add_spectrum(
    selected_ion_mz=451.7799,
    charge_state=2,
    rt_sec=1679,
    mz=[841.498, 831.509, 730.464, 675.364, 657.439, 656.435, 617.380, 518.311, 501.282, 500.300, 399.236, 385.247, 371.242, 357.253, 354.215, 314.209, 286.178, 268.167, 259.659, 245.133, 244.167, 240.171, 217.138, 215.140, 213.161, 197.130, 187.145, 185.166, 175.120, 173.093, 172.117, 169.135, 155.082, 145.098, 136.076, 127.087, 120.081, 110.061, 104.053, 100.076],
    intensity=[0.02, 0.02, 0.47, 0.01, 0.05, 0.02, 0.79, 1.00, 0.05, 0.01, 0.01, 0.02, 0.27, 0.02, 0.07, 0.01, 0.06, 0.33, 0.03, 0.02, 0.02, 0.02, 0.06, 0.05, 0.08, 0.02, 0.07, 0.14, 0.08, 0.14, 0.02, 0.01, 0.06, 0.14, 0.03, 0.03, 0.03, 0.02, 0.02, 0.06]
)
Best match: ATLVFPVR (confident)
Modified residues: none
Chemical formula: C43H71N11O10
Calculated monoisotopic mass: 901.5385 Da
Mass error: +7.4 ppm
Bond coverage: 6 of 7
Residues the ladder does not order: P6-V7
Assigned peaks:
120.081 Imm-F
145.098 a2
155.082 b2-H2O
169.135 internal-PV-CO
173.093 b2
175.120 y1
185.166 internal-LV-CO
187.145 internal-TL-CO
197.130 internal-PV
213.161 internal-LV
215.140 internal-TL
259.659 y4++
268.167 b3-H2O
286.178 b3
314.209 internal-TLV
354.215 y3-NH3
357.253 a4
371.242 y3
385.247 b4
500.300 y4-H2O
501.282 y4-NH3
518.311 y4
617.380 y5
730.464 y6
831.509 y7

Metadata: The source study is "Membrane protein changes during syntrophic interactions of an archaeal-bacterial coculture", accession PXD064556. Species in the dataset: Nitratidesulfovibrio vulgaris str. Hildenborough and Methanococcus maripaludis S2. Recorded for this sample: material: whole cells; medium: CCMA medium, anaerobic, 37 °C; time: stationary phase. Proteolytic enzyme: trypsin. Spectra were recorded on Orbitrap Exploris 480 using HCD fragmentation.